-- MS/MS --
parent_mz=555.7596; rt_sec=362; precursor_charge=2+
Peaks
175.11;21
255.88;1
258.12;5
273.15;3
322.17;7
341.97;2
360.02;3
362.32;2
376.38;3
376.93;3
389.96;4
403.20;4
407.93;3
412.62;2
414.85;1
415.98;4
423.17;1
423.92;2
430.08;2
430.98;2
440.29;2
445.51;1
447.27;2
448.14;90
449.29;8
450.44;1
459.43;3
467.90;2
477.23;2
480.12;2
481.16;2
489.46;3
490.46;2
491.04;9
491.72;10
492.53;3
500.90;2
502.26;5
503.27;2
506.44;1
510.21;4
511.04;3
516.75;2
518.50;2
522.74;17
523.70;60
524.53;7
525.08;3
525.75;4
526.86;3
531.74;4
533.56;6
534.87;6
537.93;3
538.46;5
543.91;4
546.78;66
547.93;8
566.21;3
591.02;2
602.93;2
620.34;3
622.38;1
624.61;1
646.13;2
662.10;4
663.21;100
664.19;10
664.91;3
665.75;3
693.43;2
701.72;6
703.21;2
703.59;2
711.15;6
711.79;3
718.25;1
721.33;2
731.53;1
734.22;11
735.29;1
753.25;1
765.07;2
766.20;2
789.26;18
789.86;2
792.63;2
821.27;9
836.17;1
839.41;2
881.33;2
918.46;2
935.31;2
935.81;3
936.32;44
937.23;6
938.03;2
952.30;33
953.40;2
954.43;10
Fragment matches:
- y(1), 175.11
- y(4), 448.14
- b(2), 491.04
- b(4), 663.21
- b(5), 734.22
- b(6), 821.27
- b(7), 936.32
- y(4)-H2O, 430.08
- y(7)-H2O, 703.21
- precursor-H2O^2, 546.78
- y(4) 13C, 449.29
- b(4) 13C, 664.19
- b(5) 13C, 735.29
- b(7) 13C, 937.23
Best hit: [TMT6plex]-C[Carbamidomethyl]TGDASDR (almost certain)
Elemental formula: C39[13C]4H72N13[15N]O18S; Calculated monoisotopic mass: 1109.4974 Da; Mass error: +6.5 ppm; Share of listed intensity explained: 50%; Protein's organism: Escherichia coli; Measured neutral mass: 1109.505 Da; Specificity: one end was not made by the enzyme

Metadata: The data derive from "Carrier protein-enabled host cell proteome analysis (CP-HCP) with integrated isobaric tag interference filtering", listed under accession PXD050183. The sample material stems from Escherichia coli. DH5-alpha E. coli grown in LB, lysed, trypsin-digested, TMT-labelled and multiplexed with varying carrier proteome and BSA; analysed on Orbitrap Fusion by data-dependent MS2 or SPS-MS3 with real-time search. The proteins had been digested by trypsin. Instrument = Orbitrap Fusion; fragmentation = CID. Fragment m/z values are accurate only to about 0.5.